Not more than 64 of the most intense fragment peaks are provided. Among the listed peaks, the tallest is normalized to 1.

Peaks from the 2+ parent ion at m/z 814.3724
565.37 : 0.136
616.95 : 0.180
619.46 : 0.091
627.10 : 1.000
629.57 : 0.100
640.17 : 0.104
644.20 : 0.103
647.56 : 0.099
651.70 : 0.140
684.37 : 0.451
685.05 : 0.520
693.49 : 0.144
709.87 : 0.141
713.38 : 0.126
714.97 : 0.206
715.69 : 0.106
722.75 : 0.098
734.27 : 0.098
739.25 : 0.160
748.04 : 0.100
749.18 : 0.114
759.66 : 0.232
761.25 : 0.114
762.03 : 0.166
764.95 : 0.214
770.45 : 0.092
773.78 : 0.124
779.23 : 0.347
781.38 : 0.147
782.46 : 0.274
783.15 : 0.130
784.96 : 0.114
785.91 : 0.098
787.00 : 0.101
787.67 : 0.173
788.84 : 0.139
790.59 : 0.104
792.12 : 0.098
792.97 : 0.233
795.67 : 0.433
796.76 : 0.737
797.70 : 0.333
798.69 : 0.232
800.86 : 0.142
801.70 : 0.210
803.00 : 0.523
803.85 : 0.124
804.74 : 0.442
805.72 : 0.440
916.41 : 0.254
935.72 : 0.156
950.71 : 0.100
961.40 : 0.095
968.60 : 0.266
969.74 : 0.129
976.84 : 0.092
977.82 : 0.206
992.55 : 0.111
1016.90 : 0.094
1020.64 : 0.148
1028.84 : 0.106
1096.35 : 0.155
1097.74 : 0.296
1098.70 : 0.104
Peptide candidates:
  SLSNEEFQQGADFR | 90%
Mods: none
Theoretical neutral mass: 1626.7274 Da
Intensity explained: 5%
Bonds covered: 3 of 13
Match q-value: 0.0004
Protein's organism: Selaginella moellendorffii
Precursor neutral mass: 1626.730 Da
Peak annotations:
y_5 565.37
y_6 +Q 693.49
y_8 +FQ 968.60
y_8 isotope 969.74

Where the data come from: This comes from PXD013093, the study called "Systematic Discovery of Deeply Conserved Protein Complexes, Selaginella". The biological source of the sample is Selaginella moellendorffii. Sample conditions: run type: fraction series; material: green tissue; extract: native protein extract, size exclusion chromatography; fraction: SEC fraction 06. Proteolytic enzyme: trypsin. Data were collected on Orbitrap Fusion Lumos. The fragment scans are low resolution (about ±0.5 m/z).